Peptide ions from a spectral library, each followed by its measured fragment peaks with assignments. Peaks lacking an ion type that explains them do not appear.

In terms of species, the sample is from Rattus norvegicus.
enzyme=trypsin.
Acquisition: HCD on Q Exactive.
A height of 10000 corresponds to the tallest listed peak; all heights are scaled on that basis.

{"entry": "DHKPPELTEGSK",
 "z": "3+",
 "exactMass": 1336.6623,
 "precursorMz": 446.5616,
 "ms2": [[147.113,10000,"y1+"],[225.099,1315,"a2+"],[253.093,4093,"b2+"],[291.165,2663,"y3+"],[521.256,3849,"y5+"],[634.340,2294,"y6+"]]}
Certainty: 0.99

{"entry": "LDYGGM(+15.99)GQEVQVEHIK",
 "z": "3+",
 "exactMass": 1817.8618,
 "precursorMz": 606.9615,
 "ms2": [[147.113,3176,"y1+"],[201.124,7300,"a2+"],[229.118,10000,"b2+"],[251.149,1821,"internal HI"],[260.197,2825,"y2+"],[262.085,1177,"internal GGM(+15.99)"],[267.108,1185,"internal EH"],[278.112,2341,"internal YGG"],[366.177,1427,"internal VEH"],[380.192,1144,"internal EHI"],[397.254,4473,"y3+"],[425.150,1098,"internal YGGM(+15.99)"],[508.287,1700,"y4-H2O+"],[526.296,4714,"y4+"],[625.367,5776,"y5+"],[735.419,1976,"y6-H2O+"],[736.399,4104,"y6-NH3+"],[753.427,6646,"y6+"],[838.351,1617,"b8+"],[852.490,4028,"y7+"],[981.534,5078,"y8+"],[1166.617,6035,"y10+"]]}
Certainty: 0.99

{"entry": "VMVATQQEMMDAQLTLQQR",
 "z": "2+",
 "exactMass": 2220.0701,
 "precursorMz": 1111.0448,
 "ms2": [[175.119,8073,"y1+"],[203.122,4470,"a2+"],[230.114,2640,"internal TQ"],[231.117,9728,"b2+"],[303.176,2383,"y2+"],[330.185,3543,"b3+"],[401.217,1632,"b4+"],[431.236,5303,"y3+"],[544.324,3856,"y4+"],[645.364,7990,"y5+"],[758.449,3883,"y6+"],[886.514,4415,"y7+"],[957.548,8574,"y8+"],[1072.576,7786,"y9+"],[1203.602,7452,"y10+"],[1334.636,10000,"y11+"],[1574.732,3146,"y13-NH3+"],[1591.746,7520,"y13+"],[1719.809,4499,"y14+"],[1820.862,4225,"y15+"],[1874.860,2005,"y16-NH3+"],[1891.897,3128,"y16+"]]}
Certainty: 0.99